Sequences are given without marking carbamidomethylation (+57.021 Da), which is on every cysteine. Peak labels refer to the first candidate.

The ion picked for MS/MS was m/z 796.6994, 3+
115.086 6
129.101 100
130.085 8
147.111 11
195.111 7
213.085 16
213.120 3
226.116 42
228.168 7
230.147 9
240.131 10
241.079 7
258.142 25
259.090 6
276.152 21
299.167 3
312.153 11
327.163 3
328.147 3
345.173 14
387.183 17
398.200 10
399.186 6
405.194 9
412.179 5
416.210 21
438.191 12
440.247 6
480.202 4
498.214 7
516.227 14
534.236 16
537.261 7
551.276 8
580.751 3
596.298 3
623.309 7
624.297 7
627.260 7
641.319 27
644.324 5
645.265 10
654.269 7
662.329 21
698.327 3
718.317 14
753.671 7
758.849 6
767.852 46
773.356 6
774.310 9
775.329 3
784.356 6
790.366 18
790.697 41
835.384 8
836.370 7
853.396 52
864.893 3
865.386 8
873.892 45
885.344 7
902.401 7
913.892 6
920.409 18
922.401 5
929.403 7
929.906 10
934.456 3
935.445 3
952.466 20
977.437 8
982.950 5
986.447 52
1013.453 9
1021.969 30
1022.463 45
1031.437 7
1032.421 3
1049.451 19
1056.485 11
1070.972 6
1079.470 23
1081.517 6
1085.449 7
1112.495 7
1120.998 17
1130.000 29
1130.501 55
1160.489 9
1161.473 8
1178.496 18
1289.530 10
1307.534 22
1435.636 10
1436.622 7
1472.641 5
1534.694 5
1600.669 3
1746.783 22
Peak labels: 147.111 -> y1; 276.152 -> y2; 405.194 -> y3; 534.236 -> y4; 662.329 -> y5; 920.409 -> y7; 1049.451 -> y8; 1178.496 -> y9; 1307.534 -> y10; 654.269 -> y10++; 1435.636 -> y11; 718.317 -> y11++; 1534.694 -> y12; 767.852 -> y12++; 1746.783 -> y14; 873.892 -> y14++; 986.447 -> y16++; 1021.969 -> y17++; 1079.470 -> y18++; 1130.000 -> y19++; 753.671 -> y19+++; 230.147 -> b2; 345.173 -> b3; 416.210 -> b4; 641.319 -> b6; 853.396 -> b8; 952.466 -> b9; 1056.485 -> b18++; 1120.998 -> b19++; 129.101 -> y1-H2O; 130.085 -> y1-NH3; 258.142 -> y2-H2O; 387.183 -> y3-H2O; 516.227 -> y4-H2O; 644.324 -> y5-H2O; 773.356 -> y6-H2O; 902.401 -> y7-H2O; 1031.437 -> y8-H2O; 1032.421 -> y8-NH3; 1160.489 -> y9-H2O; 1161.473 -> y9-NH3; 580.751 -> y9-H2O++; 1289.530 -> y10-H2O; 645.265 -> y10-H2O++; 758.849 -> y12-H2O++; 864.893 -> y14-H2O++; 865.386 -> y14-NH3++; 929.403 -> y15-NH3++; 977.437 -> y16-H2O++; 1013.453 -> y17-NH3++; 1070.972 -> y18-NH3++; 213.120 -> b2-NH3; 327.163 -> b3-H2O; 328.147 -> b3-NH3; 398.200 -> b4-H2O; 399.186 -> b4-NH3; 623.309 -> b6-H2O; 624.297 -> b6-NH3; 835.384 -> b8-H2O; 836.370 -> b8-NH3; 934.456 -> b9-H2O; 935.445 -> b9-NH3; 596.298 -> b11-H2O++; 982.950 -> b17-H2O++; 790.366 -> prec-H2O+++; 790.697 -> prec-NH3+++; 213.085 -> int. PD; 226.116 -> int. PQ; 228.168 -> int. VK; 241.079 -> int. EE-H2O; 259.090 -> int. EE; 312.153 -> int. PDV; 412.179 -> int. DAPQ; 438.191 -> int. PQPD; 440.247 -> int. PDVK; 537.261 -> int. PQPDV; 698.327 -> int. PDVKEE; 929.906 -> y15-NH3++ isotope; 1022.463 -> y17++ isotope; 1130.501 -> y19++ isotope
Rank 1: KTDAPQPDVKEEEEEKEEEK with an M+1 precursor
Posterior probability: 90%
PTMs: none
Calculated monoisotopic mass: 2386.1024 Da
Matched intensity: 91%
Taxon: Homo sapiens

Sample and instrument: The sample under study is from Homo sapiens. The proteins were cleaved with trypsin. Fragmentation used: HCD.